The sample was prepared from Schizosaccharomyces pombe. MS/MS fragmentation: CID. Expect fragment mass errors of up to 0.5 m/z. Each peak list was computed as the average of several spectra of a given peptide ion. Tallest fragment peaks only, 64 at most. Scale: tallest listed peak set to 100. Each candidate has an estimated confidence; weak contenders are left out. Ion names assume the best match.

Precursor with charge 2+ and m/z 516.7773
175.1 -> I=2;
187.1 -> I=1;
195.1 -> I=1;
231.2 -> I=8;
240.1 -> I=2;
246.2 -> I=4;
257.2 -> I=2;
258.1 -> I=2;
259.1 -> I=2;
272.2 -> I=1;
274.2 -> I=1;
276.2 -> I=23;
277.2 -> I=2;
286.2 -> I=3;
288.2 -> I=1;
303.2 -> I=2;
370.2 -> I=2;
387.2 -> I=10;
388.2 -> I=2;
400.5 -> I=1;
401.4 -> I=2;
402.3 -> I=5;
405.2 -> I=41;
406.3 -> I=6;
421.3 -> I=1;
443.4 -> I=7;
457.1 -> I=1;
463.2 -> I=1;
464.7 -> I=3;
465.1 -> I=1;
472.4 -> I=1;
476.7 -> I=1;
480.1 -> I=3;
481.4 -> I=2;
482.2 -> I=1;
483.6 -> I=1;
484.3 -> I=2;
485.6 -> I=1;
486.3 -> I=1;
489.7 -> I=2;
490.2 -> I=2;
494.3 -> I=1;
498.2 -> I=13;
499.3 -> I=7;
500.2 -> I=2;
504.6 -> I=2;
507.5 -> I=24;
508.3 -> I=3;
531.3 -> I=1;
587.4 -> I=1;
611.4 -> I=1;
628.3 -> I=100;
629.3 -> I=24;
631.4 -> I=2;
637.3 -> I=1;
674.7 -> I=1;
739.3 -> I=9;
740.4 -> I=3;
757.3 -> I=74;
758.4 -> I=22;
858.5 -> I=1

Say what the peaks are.
y1 +R (175.1), y2 +Q (303.2), y3 +V (402.3), y5 +PE (628.3), y6 +E (757.3), y7++ +K (443.4), b2 +FK (276.2), b3 +E (405.2), y2-NH3 (286.2), y6-H2O (739.3), b2-NH3 (259.1), b3-H2O (387.2), precursor-H2O++ (507.5), b3 iso1 (406.3), y5 iso1 (629.3), y6 iso1 (758.4)

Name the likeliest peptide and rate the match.
FKEPEVQR (firm)

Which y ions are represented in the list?
y1, y2, y3, y5, y6 and y7.

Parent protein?
Iron-sulfur cluster biogenesis chaperone, mitochondrial (ssc1, P22774), residues 125 to 132.

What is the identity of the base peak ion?
Peak at m/z 628.3, assigned y5: the last 5 residues (PEVQR), charge 1+.

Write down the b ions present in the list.
b2 and b3.